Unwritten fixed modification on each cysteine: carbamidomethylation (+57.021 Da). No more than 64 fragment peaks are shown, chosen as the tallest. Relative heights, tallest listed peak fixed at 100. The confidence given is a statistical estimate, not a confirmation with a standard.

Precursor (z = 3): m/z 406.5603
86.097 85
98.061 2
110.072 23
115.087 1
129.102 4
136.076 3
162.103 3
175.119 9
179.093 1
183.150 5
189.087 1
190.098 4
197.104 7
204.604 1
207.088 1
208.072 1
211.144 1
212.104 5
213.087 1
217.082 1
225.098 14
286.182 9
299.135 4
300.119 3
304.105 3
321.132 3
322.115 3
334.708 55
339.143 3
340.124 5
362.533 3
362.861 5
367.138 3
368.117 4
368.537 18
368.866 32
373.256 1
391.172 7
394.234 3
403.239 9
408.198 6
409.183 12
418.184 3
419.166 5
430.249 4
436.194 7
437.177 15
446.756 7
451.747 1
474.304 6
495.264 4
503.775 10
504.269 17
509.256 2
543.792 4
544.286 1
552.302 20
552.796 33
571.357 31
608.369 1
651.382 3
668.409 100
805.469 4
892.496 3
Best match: LPN(deam)SHPPTVVR (prob. 99%)
Mods: deamidation on N3
Mass error: +2.2 ppm
Taxon: Homo sapiens
Measured neutral mass: 1216.659 Da
Labelled peaks: y1 +R = 175.119, y3 +VV = 373.256, y4 +T = 474.304, y5 +P = 571.357, y5++ = 286.182, y6 +P = 668.409, y6++ = 334.708, y7 +H = 805.469, y7++ = 403.239, y8 +S = 892.496, y8++ = 446.756, y9++ +N(deam) = 504.269, y10++ +P = 552.796, y10+++ = 368.866, b2 +LP = 211.144, y6-NH3 = 651.382, y7-H2O++ = 394.234, y9-H2O++ = 495.264, y10-H2O++ = 543.792, y10-NH3++ = 544.286, a2 = 183.150, internal SH-CO = 197.104, internal SH-H2O = 207.088, internal PN(deam) = 213.087, internal SH = 225.098, internal PN(deam)S = 300.119, internal N(deam)SH-H2O = 322.115, internal N(deam)SH = 340.124, internal PN(deam)SH = 437.177, immonium L/I = 86.097, immonium H = 110.072

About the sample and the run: Sample species: Homo sapiens. Sample details: material: breast milk. Ion dissociation was performed by HCD.